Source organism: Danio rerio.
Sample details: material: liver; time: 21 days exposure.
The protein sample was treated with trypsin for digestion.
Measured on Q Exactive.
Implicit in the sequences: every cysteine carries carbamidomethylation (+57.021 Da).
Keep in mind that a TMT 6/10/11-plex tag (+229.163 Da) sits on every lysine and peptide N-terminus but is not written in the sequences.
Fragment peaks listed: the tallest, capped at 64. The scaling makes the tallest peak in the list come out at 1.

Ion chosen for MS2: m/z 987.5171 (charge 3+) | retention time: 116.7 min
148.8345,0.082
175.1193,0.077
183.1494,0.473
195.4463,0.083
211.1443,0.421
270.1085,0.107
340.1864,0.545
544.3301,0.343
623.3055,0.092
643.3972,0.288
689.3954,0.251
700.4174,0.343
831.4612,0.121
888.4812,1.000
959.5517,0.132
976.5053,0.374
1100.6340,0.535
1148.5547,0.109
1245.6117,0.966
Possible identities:
1. SNLVGMGVIPLEYLPGDSAESLGLSGR | 90%
Monoisotopic mass: 2959.5528 Da
Backbone bonds with an ion: 11 of 26
Protein: Cytoplasmic aconitate hydratase (aco1, F1QM42)
Position in protein: 806-832
Species: Danio rerio
Measured neutral mass: 2959.529 Da
Stretches of unproven order: S1-L3, V8-I9, P10-L14, G16-D17, S18-E20, S21-G26
Peak identities: 175.1193 y1+, 183.1494 IP-CO internal, 211.1443 IP internal, 270.1085 PGD internal, 340.1864 PLE internal, 544.3301 b3+, 623.3055 y13++, 643.3972 b4+, 689.3954 y7+, 700.4174 b5+, 831.4612 b6+, 888.4812 b7+, 976.5053 y10+, 1100.6340 b9+, 1148.5547 y12+, 1245.6117 y13+